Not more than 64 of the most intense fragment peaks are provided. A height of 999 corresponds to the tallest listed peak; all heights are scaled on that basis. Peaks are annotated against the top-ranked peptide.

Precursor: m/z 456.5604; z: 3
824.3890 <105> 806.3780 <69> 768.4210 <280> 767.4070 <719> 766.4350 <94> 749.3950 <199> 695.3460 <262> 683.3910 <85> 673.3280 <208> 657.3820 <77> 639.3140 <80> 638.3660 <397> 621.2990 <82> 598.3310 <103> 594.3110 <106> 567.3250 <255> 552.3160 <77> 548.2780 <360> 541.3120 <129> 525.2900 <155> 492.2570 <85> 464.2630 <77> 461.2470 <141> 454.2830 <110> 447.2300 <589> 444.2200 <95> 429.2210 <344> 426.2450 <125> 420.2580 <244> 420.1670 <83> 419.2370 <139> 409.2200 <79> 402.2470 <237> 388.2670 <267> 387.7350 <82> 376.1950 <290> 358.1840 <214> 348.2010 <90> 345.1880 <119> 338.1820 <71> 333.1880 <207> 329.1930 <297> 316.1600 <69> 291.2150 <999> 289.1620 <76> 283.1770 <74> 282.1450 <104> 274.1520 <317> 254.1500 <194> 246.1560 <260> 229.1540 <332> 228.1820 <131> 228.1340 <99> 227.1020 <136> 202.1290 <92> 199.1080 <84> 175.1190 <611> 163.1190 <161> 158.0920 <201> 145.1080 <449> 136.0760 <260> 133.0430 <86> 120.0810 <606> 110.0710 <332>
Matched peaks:
175.1190	y1
120.0810	imm F
447.2300	b4
145.1080	whole tag
548.2780	y5
429.2210	b4-H2O
376.1950	b3
695.3460	y6
358.1840	b3-H2O
673.3280	b6
333.1880	y3
158.0920	y1-NH3
461.2470	y4
419.2370	a4
824.3890	y7
444.2200	y4-NH3
202.1290	b1
348.2010	a3
289.1620	b2
806.3780	y7-H2O
316.1600	y3-NH3
Leading candidate: [iTRAQ4plex]-GSSAPEFSQGTR
Probability: 99%
Modified residues: an iTRAQ 4-plex tag on the N-terminus
Precursor mass error: -0.4 ppm
Source protein: EF-hand calcium-binding domain-containing protein 6 (Efcab6, Q6P1E8)
Position in protein: 1282-1293
Organism: Mus musculus

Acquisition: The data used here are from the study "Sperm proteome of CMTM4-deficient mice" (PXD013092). Sample source (organism): Mus musculus. Cmtm4 knockout mice made by CRISPR-Cas9 show male infertility. Sperm proteins from pooled knockout and wild-type mice were compared by iTRAQ-labelled quantitative proteomics. Sample conditions: material: sperm; itraq mix: Cmtm4 knockout and wild type. Proteins were cut into peptides with trypsin. Spectrometer: Q Exactive.